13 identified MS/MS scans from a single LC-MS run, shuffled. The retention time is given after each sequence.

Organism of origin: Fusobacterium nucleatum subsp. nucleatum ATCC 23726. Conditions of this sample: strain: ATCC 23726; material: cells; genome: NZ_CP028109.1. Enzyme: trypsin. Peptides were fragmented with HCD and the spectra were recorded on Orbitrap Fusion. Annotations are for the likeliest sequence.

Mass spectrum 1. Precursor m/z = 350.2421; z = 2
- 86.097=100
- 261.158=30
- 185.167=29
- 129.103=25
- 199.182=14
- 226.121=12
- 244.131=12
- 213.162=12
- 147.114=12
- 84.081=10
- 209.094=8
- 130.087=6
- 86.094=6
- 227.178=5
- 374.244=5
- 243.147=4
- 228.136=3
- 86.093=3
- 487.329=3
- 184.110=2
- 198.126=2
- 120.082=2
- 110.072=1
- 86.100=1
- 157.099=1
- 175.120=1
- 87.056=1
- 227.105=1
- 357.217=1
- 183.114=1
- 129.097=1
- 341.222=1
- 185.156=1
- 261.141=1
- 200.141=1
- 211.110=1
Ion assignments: {"K-NH3 immonium": 84.081, "L/I immonium": 86.097, "y1-H2O": 129.103, "y1-NH3": 130.087, "y1": 147.114, "a2": 185.167, "internal-IL-CO": 199.182, "b2": 213.162, "internal-IL": 227.178, "internal-IGG": 228.136, "y3-H2O": 243.147, "y3-NH3": 244.131, "y3": 261.158, "internal-LIGG": 341.222, "y4-NH3": 357.217, "y4": 374.244, "y5": 487.329}
Hits: {"VILIGGK": "95%"}
tR = 53.3 min

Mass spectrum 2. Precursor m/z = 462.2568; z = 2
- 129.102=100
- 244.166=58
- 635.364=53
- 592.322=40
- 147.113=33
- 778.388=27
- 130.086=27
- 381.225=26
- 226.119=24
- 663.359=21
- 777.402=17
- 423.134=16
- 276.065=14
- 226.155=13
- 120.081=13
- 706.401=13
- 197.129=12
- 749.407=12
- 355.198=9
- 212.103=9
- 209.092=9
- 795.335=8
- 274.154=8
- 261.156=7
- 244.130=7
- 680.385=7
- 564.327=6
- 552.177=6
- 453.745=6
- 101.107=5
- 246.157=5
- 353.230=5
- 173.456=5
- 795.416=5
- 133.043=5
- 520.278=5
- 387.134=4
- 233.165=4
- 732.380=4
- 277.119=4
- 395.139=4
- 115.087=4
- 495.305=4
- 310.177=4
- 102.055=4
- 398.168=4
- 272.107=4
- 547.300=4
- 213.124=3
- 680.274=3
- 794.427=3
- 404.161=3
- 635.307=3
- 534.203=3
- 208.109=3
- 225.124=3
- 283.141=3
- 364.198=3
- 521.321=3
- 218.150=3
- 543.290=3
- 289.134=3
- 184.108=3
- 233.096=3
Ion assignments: {"K immonium": 101.107, "y1-H2O": 129.102, "y1-NH3": 130.086, "y1": 147.113, "a2": 197.129, "b2": 225.124, "y2-NH3": 244.130, "y2": 261.156, "internal-PNA": 283.141, "a3": 353.230, "b3-NH3": 364.198, "b3": 381.225, "prec-NH3²⁺": 453.745, "y5": 543.290, "a5": 564.327, "b5": 592.322, "a6": 635.364, "b6": 663.359, "a7": 749.407, "b7": 777.402}
Hits: {"(-17.03)-QIRPNANK": "99%"}
Probable second peptide in the scan: KC(+57.02)DFEPK, charge 2, m/z 462.22; its peaks: y2 244.166, b2 289.134, b3 404.161, y4 520.278, y5 635.307, b5 680.274, y6 795.335
tR = 31.1 min

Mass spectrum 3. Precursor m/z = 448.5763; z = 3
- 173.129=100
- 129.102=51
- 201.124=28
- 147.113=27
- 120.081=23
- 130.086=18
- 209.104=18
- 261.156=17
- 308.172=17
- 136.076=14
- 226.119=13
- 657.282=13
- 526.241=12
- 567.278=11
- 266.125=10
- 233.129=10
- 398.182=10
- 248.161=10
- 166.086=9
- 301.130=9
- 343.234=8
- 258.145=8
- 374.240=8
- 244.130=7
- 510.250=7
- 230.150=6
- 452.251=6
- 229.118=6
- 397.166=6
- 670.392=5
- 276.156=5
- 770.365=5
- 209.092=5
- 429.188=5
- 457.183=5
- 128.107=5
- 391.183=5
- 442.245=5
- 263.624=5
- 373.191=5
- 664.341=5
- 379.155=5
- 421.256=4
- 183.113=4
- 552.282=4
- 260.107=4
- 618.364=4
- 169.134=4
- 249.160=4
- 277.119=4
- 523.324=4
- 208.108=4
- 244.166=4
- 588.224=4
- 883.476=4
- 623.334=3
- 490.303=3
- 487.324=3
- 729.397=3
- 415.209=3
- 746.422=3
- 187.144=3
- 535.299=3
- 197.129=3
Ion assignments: {"y1-H2O": 129.102, "y1-NH3": 130.086, "Y immonium": 136.076, "y1": 147.113, "a2": 173.129, "b2-H2O": 183.113, "b2": 201.124, "y2-NH3": 244.130, "y4²⁺": 244.166, "y2": 261.156, "internal-QMI": 373.191, "y3": 374.240, "internal-HQM": 397.166, "internal-PYH": 398.182, "internal-YHQ": 429.188, "y7²⁺": 442.245, "y4": 487.324, "internal-HQMI": 510.250, "internal-PYHQ": 526.241, "y5": 618.364, "internal-PYHQM": 657.282, "y6-NH3": 729.397, "y6": 746.422, "internal-PYHQMI": 770.365, "y7": 883.476}
Hits: {"SLPYHQMILNK": "99%"}
Probable second peptide in the scan: AHVINEIDGFTK, charge 3, m/z 448.57; its peaks: b2 209.104, y2 248.161, b3 308.172, b4 421.256, y4 452.251, b5 535.299, y5 567.278, b6 664.341
tR = 66.7 min

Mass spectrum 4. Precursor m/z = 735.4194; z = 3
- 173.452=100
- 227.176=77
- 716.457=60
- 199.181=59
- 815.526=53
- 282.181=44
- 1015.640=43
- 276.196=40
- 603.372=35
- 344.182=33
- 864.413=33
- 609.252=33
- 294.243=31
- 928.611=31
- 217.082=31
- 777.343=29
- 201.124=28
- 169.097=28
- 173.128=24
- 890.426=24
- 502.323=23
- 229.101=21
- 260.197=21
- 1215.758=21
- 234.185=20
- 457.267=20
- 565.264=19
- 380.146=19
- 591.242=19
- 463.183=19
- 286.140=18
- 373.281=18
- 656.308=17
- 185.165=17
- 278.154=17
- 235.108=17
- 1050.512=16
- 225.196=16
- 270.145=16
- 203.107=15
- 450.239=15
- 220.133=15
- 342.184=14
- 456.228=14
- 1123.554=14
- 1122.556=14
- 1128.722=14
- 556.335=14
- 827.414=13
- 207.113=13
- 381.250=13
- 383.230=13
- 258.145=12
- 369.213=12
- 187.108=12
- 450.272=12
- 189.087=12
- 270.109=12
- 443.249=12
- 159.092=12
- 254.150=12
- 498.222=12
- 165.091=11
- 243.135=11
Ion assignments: {"a2": 189.087, "b2": 217.082, "y2": 260.197, "internal-PAI": 282.181, "internal-LTE": 344.182, "y3": 373.281, "b3": 380.146, "internal-PAIV": 381.250, "internal-VLTE": 443.249, "internal-LTEL": 457.267, "b4-H2O": 463.183, "y4": 502.323, "b5-H2O": 591.242, "y5": 603.372, "b5": 609.252, "y6": 716.457, "b7": 777.343, "y7": 815.526, "b8": 890.426, "y8": 928.611, "y9": 1015.640, "y10": 1128.722, "y11": 1215.758}
Hits: {"TDYTQPAIVSLSLVLTELLK": "99%"}
Probable second peptide in the scan: ILIPMINEAIGIYAEGIASVEGIDTAMK, charge 4, m/z 733.89; its peaks: b2 227.176, y2 278.154, y4 450.239, y5 565.264, y8 864.413, y10 1050.512
tR = 134.8 min

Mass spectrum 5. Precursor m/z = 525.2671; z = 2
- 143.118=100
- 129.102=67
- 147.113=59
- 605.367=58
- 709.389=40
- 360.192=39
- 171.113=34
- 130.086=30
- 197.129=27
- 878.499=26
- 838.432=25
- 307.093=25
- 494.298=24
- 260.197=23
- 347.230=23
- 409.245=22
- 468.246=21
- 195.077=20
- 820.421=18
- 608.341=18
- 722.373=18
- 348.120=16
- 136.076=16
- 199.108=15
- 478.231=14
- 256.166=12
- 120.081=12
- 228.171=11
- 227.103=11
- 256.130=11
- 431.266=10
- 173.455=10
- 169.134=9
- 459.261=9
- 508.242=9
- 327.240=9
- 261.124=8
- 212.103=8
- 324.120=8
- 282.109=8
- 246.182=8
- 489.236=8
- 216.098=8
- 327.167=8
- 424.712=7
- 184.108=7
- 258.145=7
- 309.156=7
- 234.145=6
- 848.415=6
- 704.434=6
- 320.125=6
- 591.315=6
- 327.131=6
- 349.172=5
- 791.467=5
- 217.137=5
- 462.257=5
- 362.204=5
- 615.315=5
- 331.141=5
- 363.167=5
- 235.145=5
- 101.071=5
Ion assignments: {"F immonium": 120.081, "y1-H2O": 129.102, "y1-NH3": 130.086, "y1": 147.113, "a2": 184.108, "b2-NH3": 195.077, "b2": 212.103, "y2": 260.197, "b3-NH3": 324.120, "y3": 347.230, "internal-TNF": 363.167, "y8²⁺": 468.246, "y4": 494.298, "y5-NH3": 591.315, "y5": 608.341, "y6": 709.389, "y7-H2O": 820.421, "y7": 838.432}
Hits: {"NPETNFSLK": "99%"}
Probable second peptide in the scan: VKVPYIDSK, charge 2, m/z 524.81; its peaks: b2 228.171, y2 234.145, b3 327.240, y3 349.172, y4 462.257, y6 722.373
tR = 59.9 min

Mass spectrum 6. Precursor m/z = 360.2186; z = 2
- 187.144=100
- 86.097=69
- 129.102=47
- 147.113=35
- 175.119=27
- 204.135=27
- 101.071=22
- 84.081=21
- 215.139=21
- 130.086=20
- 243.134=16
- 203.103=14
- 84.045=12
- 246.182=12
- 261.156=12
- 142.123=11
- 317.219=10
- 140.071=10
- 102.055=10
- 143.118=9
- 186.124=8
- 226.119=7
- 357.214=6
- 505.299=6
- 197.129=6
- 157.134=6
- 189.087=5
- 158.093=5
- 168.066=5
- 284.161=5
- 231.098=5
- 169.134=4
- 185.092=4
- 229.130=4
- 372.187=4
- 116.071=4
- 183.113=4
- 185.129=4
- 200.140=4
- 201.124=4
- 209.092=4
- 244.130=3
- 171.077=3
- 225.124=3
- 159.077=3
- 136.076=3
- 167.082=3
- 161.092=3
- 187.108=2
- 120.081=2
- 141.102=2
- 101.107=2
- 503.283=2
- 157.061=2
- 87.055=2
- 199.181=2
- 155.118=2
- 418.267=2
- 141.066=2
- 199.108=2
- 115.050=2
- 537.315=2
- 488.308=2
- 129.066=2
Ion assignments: {"K-NH3 immonium": 84.081, "L/I immonium": 86.097, "K immonium": 101.107, "y1-H2O": 129.102, "y1-NH3": 130.086, "y1": 147.113, "internal-ST-CO": 161.092, "internal-ST-H2O": 171.077, "y2-H2O": 186.124, "y2-NH3": 187.108, "a2": 187.144, "internal-ST": 189.087, "b2-H2O": 197.129, "y4-NH3²⁺": 201.124, "y2": 204.135, "b2": 215.139, "b3-H2O": 284.161, "y3": 317.219, "y4": 418.267, "y5": 505.299}
Hits: {"TISTLGK": "99%"}
tR = 34.9 min

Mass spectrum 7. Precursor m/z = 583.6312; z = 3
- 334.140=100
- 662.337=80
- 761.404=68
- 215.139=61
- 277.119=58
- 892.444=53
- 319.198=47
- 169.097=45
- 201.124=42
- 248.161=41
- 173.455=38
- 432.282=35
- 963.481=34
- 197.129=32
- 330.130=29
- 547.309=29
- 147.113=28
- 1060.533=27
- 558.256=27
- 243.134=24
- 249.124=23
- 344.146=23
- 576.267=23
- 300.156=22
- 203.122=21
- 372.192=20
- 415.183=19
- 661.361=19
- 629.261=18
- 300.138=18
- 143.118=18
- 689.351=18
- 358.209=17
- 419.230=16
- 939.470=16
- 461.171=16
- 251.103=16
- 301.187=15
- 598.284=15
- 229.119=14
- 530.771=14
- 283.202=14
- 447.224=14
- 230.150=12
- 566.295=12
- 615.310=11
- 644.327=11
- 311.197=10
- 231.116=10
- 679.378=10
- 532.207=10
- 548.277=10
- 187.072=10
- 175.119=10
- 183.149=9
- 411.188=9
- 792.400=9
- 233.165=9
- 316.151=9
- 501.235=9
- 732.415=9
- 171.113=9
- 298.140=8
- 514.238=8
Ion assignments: {"internal-GL-CO": 143.118, "y1": 147.113, "internal-PA": 169.097, "internal-GL": 171.113, "internal-EG": 187.072, "internal-DI-CO": 201.124, "internal-MV-CO": 203.122, "a2": 215.139, "internal-DI": 229.119, "y2-H2O": 230.150, "internal-MV": 231.116, "b2": 243.134, "y2": 248.161, "internal-FE-CO": 249.124, "internal-FE": 277.119, "internal-PAM": 300.138, "internal-EGL": 300.156, "y3-H2O": 301.187, "y3": 319.198, "internal-VDD": 330.130, "internal-FEG": 334.140, "internal-DDI": 344.146, "b3-H2O": 372.192, "internal-DDIA": 415.183, "y4": 432.282, "internal-IFEG": 447.224, "internal-MVDD": 461.171, "b4-H2O": 501.235, "y10²⁺": 530.771, "y5": 547.309, "b5-H2O": 558.256, "b5": 576.267, "internal-PAMVDD": 629.261, "y6-H2O": 644.327, "a6": 661.361, "y6": 662.337, "b6": 689.351, "y7": 761.404, "y8": 892.444, "y9": 963.481, "y10": 1060.533}
Hits: {"EIFEGLPAMVDDIATK": "99%"}
tR = 117.1 min

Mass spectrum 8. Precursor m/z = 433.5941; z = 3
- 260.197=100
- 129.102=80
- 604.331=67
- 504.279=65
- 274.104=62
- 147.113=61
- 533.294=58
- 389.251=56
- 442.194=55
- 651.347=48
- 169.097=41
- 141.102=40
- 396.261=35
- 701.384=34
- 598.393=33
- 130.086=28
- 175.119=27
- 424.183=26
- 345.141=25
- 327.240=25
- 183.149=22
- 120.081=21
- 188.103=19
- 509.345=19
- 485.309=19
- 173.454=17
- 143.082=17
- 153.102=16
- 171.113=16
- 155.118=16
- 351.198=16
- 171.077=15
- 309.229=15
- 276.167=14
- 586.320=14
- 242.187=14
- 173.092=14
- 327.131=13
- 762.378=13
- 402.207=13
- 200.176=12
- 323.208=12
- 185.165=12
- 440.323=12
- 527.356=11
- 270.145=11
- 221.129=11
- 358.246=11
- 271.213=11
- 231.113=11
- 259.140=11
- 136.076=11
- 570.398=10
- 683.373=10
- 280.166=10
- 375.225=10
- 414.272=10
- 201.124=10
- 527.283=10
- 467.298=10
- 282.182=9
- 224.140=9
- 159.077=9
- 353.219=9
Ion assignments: {"y1-H2O": 129.102, "y1-NH3": 130.086, "y1": 147.113, "b3-H2O²⁺": 155.118, "a2": 200.176, "y2-H2O": 242.187, "y2": 260.197, "internal-PAT": 270.145, "internal-TGD": 274.104, "b3-H2O": 309.229, "b3": 327.240, "internal-ATGD": 345.141, "y7²⁺": 351.198, "y3": 375.225, "b4": 440.323, "internal-PATGD": 442.194, "b5-H2O": 509.345, "b5": 527.356, "y5": 533.294, "a6": 570.398, "y6-H2O": 586.320, "b6": 598.393, "y6": 604.331, "y7-H2O": 683.373, "y7": 701.384}
Hits: {"KVVISAPATGDLK": "99%"}
tR = 57.0 min

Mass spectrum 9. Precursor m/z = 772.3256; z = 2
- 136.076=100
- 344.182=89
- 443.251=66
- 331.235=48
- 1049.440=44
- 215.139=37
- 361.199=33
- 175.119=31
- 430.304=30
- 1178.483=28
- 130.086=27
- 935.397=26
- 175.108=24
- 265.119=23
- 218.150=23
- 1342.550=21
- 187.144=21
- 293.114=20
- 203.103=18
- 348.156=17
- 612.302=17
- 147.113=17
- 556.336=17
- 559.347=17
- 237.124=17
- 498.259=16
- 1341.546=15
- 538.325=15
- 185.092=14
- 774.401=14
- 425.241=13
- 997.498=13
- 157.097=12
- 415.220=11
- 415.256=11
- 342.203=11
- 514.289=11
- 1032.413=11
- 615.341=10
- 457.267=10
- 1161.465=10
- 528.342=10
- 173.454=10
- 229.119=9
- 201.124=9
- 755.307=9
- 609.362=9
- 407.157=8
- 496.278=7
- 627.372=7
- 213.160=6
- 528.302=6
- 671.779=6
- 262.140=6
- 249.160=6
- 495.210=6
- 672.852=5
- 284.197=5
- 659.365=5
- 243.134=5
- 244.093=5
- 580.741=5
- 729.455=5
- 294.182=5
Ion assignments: {"Y immonium": 136.076, "a2": 175.108, "y1": 175.119, "b2-H2O": 185.092, "b2": 203.103, "b3-H2O": 348.156, "y2": 361.199, "internal-YEN": 407.157, "b4": 495.210, "y3": 498.259, "y8-H2O²⁺": 580.741, "y4": 612.302, "y5-NH3": 755.307, "y6": 935.397, "y7-NH3": 1032.413, "y7": 1049.440, "y8-NH3": 1161.465, "y8": 1178.483, "y9": 1341.546, "y9+i": 1342.550}
Hits: {"TTYENYC(+57.02)NHWR": "99%"}
tR = 55.3 min

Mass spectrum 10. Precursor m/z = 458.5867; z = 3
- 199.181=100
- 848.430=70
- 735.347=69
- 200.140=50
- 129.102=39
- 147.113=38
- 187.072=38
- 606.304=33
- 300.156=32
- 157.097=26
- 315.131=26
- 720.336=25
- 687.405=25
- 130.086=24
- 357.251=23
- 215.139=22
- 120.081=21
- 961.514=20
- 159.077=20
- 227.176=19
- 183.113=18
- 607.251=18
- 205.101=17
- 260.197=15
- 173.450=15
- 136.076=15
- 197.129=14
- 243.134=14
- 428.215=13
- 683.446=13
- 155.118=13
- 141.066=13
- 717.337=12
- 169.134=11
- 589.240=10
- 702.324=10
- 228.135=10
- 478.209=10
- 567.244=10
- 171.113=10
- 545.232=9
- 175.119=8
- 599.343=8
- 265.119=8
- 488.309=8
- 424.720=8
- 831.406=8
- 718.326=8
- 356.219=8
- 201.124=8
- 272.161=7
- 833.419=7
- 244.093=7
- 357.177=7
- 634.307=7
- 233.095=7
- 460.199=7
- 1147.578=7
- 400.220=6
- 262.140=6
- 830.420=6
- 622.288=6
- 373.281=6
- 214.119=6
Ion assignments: {"y1-H2O": 129.102, "y1-NH3": 130.086, "y1": 147.113, "a2": 199.181, "b2": 227.176, "y2": 262.140, "internal-IGE": 300.156, "internal-EII": 356.219, "y7²⁺": 424.720, "internal-MRGD": 460.199, "y5": 606.304, "y6-H2O": 717.337, "y6-NH3": 718.326, "y6": 735.347, "y7-H2O": 830.420, "y7-NH3": 831.406, "y7": 848.430, "y8": 961.514, "y10": 1147.578}
Hits: {"LIGEIIEMRGDK": "99%"}
tR = 77.0 min

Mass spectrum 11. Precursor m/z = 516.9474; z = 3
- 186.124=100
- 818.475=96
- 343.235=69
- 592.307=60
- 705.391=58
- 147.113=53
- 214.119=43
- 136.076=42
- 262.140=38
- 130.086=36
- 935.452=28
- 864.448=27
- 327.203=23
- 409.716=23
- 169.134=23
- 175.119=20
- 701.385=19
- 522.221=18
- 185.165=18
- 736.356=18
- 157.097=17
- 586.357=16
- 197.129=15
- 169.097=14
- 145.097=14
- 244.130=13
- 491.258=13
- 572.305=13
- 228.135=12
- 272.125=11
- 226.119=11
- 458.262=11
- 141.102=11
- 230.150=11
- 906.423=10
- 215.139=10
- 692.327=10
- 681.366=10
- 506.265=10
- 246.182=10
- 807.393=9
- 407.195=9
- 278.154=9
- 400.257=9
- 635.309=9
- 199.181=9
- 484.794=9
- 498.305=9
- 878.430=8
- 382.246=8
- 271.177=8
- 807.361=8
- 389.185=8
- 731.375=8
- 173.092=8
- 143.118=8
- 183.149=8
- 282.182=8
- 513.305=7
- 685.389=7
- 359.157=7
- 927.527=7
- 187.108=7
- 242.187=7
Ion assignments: {"y1-NH3": 130.086, "Y immonium": 136.076, "a2": 145.097, "y1": 147.113, "b2": 173.092, "y2": 246.182, "internal-VDG": 272.125, "y3": 343.235, "internal-DKD": 359.157, "b4-H2O": 382.246, "b4": 400.257, "internal-YDK": 407.195, "y4": 458.262, "internal-YDKD": 522.221, "b6": 572.305, "y5": 586.357, "b7": 685.389, "y6": 701.385, "y7": 864.448}
Hits: {"ATKVDGIYDKDPVK": "99%"}
tR = 47.8 min

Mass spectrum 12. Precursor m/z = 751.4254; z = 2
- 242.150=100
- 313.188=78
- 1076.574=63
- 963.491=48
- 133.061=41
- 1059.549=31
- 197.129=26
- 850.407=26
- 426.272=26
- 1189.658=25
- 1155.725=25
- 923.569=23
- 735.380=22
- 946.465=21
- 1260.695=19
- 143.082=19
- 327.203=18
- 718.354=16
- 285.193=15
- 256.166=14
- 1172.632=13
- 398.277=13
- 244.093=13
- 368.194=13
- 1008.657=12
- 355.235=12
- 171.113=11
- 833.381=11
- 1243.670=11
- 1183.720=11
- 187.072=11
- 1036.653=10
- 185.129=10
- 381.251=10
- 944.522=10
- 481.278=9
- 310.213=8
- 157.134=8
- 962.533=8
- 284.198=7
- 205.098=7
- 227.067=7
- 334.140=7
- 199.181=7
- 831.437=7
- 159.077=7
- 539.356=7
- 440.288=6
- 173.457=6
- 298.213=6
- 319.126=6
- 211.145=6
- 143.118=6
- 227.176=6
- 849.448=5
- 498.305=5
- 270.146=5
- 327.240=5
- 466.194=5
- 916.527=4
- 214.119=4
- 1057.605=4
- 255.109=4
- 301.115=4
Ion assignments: {"y1": 133.061, "b2": 143.082, "internal-AV-CO": 143.118, "internal-AI-CO": 157.134, "internal-GE-CO": 159.077, "internal-AV": 171.113, "internal-AI": 185.129, "internal-GE": 187.072, "internal-II-CO": 199.181, "internal-FG": 205.098, "internal-II": 227.176, "b3": 242.150, "y2-H2O": 244.093, "internal-VAI": 284.198, "a4": 285.193, "internal-AII": 298.213, "y3-H2O": 301.115, "b4": 313.188, "y3": 319.126, "internal-FGE": 334.140, "internal-AVAI": 355.235, "a5": 398.277, "b5": 426.272, "y4": 466.194, "internal-ILDR": 498.305, "b6": 539.356, "y6-NH3": 718.354, "y6": 735.380, "y7-NH3": 833.381, "y7": 850.407, "b9": 923.569, "y8-NH3": 946.465, "y8": 963.491, "a10": 1008.657, "b10": 1036.653, "y9-NH3": 1059.549, "y9": 1076.574, "a11": 1155.725, "y10-NH3": 1172.632, "b11": 1183.720, "y10": 1189.658, "y11-NH3": 1243.670, "y11": 1260.695}
Hits: {"AAVAIILDRLFGEN": "99%"}
tR = 132.0 min

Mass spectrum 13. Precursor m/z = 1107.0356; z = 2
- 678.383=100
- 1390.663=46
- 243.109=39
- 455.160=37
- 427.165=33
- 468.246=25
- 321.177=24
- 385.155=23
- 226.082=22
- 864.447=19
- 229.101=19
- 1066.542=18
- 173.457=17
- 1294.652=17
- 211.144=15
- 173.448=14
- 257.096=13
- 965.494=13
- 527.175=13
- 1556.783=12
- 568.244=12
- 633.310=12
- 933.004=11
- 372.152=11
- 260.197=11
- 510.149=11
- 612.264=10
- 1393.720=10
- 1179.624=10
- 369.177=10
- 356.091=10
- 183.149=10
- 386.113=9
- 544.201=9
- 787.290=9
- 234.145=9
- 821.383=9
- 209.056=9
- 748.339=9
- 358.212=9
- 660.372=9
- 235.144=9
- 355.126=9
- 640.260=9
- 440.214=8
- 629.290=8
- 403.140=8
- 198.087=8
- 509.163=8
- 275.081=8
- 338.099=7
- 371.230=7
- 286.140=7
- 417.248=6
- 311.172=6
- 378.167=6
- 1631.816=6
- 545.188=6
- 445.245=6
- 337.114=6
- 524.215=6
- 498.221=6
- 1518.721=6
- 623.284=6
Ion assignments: {"internal-PL-CO": 183.149, "internal-PL": 211.144, "b2-NH3": 226.082, "y2": 234.145, "b2": 243.109, "internal-DGI": 286.140, "y3": 321.177, "b3-NH3": 355.126, "internal-PLF": 358.212, "b3": 372.152, "internal-YVD": 378.167, "internal-PLFS": 445.245, "y4": 468.246, "b5-NH3": 527.175, "b5": 544.201, "b6-NH3": 640.260, "y6-H2O": 660.372, "y6": 678.383, "y8": 864.447, "y9": 965.494, "y10": 1066.542, "y11": 1179.624, "y12": 1294.652, "y13": 1393.720, "y14": 1556.783}
Hits: {"NQEDGIYVDITTGEPLFSSK": "99%"}
tR = 105.2 min